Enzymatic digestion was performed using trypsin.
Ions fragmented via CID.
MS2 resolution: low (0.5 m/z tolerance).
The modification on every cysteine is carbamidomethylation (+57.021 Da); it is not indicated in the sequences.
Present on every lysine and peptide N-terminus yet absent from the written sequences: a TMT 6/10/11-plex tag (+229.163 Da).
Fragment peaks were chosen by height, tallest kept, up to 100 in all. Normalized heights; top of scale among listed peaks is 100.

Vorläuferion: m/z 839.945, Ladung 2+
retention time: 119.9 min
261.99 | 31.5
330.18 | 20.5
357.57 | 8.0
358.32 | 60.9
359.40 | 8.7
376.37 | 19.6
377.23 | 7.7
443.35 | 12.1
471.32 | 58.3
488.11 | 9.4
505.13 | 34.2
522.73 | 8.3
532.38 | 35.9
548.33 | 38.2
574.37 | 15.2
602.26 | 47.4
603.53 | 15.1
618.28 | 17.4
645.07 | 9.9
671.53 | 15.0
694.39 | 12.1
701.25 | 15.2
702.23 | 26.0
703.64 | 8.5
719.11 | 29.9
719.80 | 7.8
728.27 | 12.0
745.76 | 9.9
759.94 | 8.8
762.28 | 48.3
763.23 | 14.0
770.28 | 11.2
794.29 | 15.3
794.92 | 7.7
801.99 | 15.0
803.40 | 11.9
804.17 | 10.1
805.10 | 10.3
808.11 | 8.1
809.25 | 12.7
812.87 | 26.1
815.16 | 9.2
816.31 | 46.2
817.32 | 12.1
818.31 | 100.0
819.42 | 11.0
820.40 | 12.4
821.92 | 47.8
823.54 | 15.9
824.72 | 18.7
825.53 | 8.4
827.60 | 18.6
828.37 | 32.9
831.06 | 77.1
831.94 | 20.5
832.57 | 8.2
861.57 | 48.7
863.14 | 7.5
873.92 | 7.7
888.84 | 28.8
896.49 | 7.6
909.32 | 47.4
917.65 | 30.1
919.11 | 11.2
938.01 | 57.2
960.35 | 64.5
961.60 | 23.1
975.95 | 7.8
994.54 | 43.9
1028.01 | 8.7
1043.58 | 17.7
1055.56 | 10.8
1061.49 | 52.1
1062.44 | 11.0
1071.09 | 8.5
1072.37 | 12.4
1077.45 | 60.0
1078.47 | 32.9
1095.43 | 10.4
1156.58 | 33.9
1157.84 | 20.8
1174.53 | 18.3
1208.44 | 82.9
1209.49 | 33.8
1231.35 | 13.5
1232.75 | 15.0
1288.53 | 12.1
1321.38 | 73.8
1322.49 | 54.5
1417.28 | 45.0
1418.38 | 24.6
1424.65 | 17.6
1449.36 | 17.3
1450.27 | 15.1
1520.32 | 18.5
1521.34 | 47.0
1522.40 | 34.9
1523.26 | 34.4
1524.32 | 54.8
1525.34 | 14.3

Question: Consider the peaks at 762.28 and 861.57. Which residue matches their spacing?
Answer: A residue mass of 99.07, that of valine (V), matches the observed gap of 99.29.

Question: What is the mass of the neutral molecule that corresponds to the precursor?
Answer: (m/z − 1.00728) × 2 = 1677.875 Da.

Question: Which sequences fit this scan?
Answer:
1. QLMCVVTLGGESR (0.99)

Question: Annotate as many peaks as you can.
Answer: y2 = 261.99 | a1 = 330.18 | b1 = 358.32 | b1 13C = 359.40 | a2 = 443.35 | b2 = 471.32 | y5-NH3 = 488.11 | y5 = 505.13 | a3 = 574.37 | b3 = 602.26 | y6 = 618.28 | y7-H2O = 701.25 | y7-NH3 = 702.23 | y7 = 719.11 | b4 = 762.28 | b4 13C = 763.23 | y8 = 818.31 | y8 13C = 819.42 | precursor-H2O²⁺ = 831.06 | b5 = 861.57 | y9 = 917.65 | b6 = 960.35 | b7-H2O = 1043.58 | b7 = 1061.49 | b7 13C = 1062.44 | y10 = 1077.45 | y10 13C = 1078.47 | b8-H2O = 1156.58 | b8 = 1174.53 | y11 = 1208.44 | y11 13C = 1209.49 | b10 = 1288.53 | y12 = 1321.38 | y12 13C = 1322.49

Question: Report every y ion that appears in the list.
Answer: y2, y5, y6, y7, y8, y9, y10, y11 and y12.

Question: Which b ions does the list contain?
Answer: b1, b2, b3, b4, b5, b6, b7, b8 and b10.